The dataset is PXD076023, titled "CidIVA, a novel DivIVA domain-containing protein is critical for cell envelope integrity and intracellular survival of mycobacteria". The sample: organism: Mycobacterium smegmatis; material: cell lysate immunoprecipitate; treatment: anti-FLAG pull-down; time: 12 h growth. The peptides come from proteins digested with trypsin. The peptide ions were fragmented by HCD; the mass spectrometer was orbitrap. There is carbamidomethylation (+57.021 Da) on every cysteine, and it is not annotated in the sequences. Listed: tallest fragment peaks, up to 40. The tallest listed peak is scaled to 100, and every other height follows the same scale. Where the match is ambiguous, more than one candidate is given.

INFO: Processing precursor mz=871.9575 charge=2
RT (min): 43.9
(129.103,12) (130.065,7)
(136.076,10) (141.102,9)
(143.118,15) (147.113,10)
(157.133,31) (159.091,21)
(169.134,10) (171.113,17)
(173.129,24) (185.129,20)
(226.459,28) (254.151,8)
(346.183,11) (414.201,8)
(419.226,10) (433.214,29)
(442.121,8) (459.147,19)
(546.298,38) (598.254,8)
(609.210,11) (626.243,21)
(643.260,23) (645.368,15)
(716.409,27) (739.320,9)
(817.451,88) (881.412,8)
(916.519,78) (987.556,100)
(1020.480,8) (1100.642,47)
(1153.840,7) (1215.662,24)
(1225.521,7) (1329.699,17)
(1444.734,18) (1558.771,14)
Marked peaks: int AV-28 (143.118) | a2 (157.133) | int AV (171.113) | b2 (185.129) | y3 (346.183) | b4 (414.201) | y4 (433.214) | int NDND (459.147) | y5 (546.298) | b6-17 (626.243) | b6 (643.260) | y6 (645.368) | y7 (716.409) | b7-17 (739.320) | y8 (817.451) | y9 (916.519) | y10 (987.556) | y11 (1100.642) | y12 (1215.662) | y13 (1329.699) | y14 (1444.734) | y15 (1558.771)
What it could be:
1) AINDNDLAVTAVLSGNR (confidence 0.99)
Mods: none
Error: +2.6 ppm
Bond coverage: 13 of 16
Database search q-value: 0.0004
Order not fixed by the main ion series: A1-I2, G15-R17